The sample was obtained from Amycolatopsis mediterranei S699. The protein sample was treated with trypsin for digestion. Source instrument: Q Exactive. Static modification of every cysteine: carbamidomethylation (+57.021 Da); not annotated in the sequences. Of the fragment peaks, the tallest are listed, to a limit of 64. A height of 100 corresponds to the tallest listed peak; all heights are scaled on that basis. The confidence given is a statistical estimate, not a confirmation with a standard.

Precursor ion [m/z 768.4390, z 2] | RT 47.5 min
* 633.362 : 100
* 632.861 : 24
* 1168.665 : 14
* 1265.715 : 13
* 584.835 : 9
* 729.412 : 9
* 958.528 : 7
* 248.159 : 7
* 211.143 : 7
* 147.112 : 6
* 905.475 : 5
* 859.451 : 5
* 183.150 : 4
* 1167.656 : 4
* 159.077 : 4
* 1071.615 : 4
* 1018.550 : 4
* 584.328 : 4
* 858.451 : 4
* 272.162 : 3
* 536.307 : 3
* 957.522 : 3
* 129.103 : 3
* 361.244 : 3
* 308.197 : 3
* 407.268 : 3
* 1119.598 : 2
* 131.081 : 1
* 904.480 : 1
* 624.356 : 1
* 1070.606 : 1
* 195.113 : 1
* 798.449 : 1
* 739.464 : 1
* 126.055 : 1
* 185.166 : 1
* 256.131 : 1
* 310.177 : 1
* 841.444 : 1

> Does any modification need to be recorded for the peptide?
No, there is none to report.

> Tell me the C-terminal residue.
K = lysine.

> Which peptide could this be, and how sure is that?
SALPPLVEPAAELTK
Reliability: 99%

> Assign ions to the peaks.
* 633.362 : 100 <int(PPLVEP)>
* 632.861 : 24 <y12++>
* 1168.665 : 14 <?>
* 1265.715 : 13 <?>
* 584.835 : 9 <?>
* 729.412 : 9 <y7>
* 958.528 : 7 <?>
* 248.159 : 7 <y2>
* 211.143 : 7 <?>
* 147.112 : 6 <y1>
* 905.475 : 5 <?>
* 859.451 : 5 <?>
* 183.150 : 4 <?>
* 1167.656 : 4 <y11>
* 159.077 : 4 <b2>
* 1071.615 : 4 <?>
* 1018.550 : 4 <?>
* 584.328 : 4 <y11++>
* 858.451 : 4 <y8>
* 272.162 : 3 <b3>
* 536.307 : 3 <int(PPLVE)>
* 957.522 : 3 <y9>
* 129.103 : 3 <y1-H2O>
* 361.244 : 3 <y3>
* 308.197 : 3 <int(LPP)>
* 407.268 : 3 <?>
* 1119.598 : 2 <?>
* 131.081 : 1 <a2>
* 904.480 : 1 <?>
* 624.356 : 1 <?>
* 1070.606 : 1 <y10>
* 195.113 : 1 <?>
* 798.449 : 1 <?>
* 739.464 : 1 <?>
* 126.055 : 1 <?>
* 185.166 : 1 <?>
* 256.131 : 1 <?>
* 310.177 : 1 <?>
* 841.444 : 1 <?>

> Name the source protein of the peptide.
Probable adenylyltransferase/sulfurtransferase MoeZ (RAM_05685, A0A9R0U6I5), residues 2 to 16.

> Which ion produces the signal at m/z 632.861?
The signal at m/z 632.861 is annotated y12++: the last 12 residues (PPLVEPAAELTK), charge 2+.

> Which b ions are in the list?
b2 and b3.

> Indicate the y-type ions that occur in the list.
y1, y2, y3, y7, y8, y9, y10, y11 and y12.